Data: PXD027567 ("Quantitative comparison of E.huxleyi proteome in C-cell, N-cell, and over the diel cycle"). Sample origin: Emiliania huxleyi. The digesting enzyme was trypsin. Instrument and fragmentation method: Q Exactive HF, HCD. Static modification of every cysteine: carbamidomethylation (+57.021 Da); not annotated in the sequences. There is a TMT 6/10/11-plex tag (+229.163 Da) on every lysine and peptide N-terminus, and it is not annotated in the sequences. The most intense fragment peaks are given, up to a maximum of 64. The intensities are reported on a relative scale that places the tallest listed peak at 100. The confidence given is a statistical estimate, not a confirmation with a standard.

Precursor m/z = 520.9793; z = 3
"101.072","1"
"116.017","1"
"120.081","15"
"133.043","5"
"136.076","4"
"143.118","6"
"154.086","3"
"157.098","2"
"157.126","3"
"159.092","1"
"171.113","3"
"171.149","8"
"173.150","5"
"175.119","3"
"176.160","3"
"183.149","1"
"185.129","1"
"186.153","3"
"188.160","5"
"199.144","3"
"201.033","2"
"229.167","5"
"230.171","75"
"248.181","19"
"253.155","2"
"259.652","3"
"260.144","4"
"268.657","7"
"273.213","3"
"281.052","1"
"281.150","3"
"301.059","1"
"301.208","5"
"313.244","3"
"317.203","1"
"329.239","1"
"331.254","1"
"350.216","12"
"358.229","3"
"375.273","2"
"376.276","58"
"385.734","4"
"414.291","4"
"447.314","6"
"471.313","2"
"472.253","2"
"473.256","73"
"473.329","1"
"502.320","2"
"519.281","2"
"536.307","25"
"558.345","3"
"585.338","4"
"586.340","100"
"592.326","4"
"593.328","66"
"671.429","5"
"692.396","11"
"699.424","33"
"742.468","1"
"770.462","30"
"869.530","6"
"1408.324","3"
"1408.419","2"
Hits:
  AGDIIAVVGCK: confident
Modifications: only the fixed ones
Molecular formula: C63[13C]8H123N15[15N]2O19S
Matched intensity: 79%
Bonds covered: 10 of 10
From protein: Tr-type G domain-containing protein (EHUX00137_LOCUS10795, A0A7S3RYX1)
Position in protein: 448-458
Species: Emiliania huxleyi
Stretches of unproven order: none
Fragment ions:
  376.276 y1
  536.307 y2
  268.657 y2++
  593.328 y3
  692.396 y4
  301.208 b1
  358.229 b2
  473.256 b3
  586.340 b4
  699.424 b5
  770.462 b6
  869.530 b7
  519.281 y2-NH3
  260.144 y2-NH3++
  273.213 a1
  558.345 a4
  671.429 a5
  742.468 a6
  143.118 AV-CO internal
  157.098 VG internal
  171.113 AV internal
  171.149 VV-CO internal
  185.129 IA internal
  199.144 VV internal
  133.043 immonium C(cam)
  230.171 intact tag